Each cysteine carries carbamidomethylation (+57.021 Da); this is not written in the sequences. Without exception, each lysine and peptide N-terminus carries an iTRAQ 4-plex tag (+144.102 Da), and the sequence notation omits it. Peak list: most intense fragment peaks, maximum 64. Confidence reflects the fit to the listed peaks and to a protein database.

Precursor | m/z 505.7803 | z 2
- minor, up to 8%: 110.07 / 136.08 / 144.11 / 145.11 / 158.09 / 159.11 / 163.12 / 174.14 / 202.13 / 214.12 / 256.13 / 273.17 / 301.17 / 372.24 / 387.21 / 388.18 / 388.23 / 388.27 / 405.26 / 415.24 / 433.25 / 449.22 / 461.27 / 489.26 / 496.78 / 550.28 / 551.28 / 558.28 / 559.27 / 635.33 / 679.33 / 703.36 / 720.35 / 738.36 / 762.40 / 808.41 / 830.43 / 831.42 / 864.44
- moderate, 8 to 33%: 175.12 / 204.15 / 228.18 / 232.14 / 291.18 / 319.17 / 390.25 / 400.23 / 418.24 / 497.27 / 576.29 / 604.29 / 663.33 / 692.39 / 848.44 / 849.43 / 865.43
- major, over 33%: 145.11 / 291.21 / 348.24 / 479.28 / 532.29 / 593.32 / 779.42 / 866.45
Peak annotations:
291.21: y1
348.24: y2
479.28: y3
593.32: y4
692.39: y5
779.42: y6
232.14: b1
319.17: b2
418.24: b3
532.29: b4
663.33: b5
720.35: b6
461.27: y3-H2O
576.29: y4-NH3
762.40: y6-NH3
301.17: b2-H2O
400.23: b3-H2O
204.15: a1
291.18: a2
390.25: a3
635.33: a5
496.78: precursor-H2O^2
497.27: precursor-NH3^2
214.12: VN internal
145.11: whole tag
Putative IDs:
- SSVNMGK: 99%
Precursor mass error: -0.9 ppm | Bond coverage: 6 of 6 | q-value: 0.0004 | Protein match: Mitochondria-eating protein (Spata18, Q0P557) | Residues: 87-93 | Protein's organism: Mus musculus | Peptide ends: one end was not made by the enzyme

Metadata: organism=Mus musculus. Recorded for this sample: material: sperm; itraq mix: Cmtm4 knockout and wild type. The proteins had been digested by trypsin. Spectra from Q Exactive.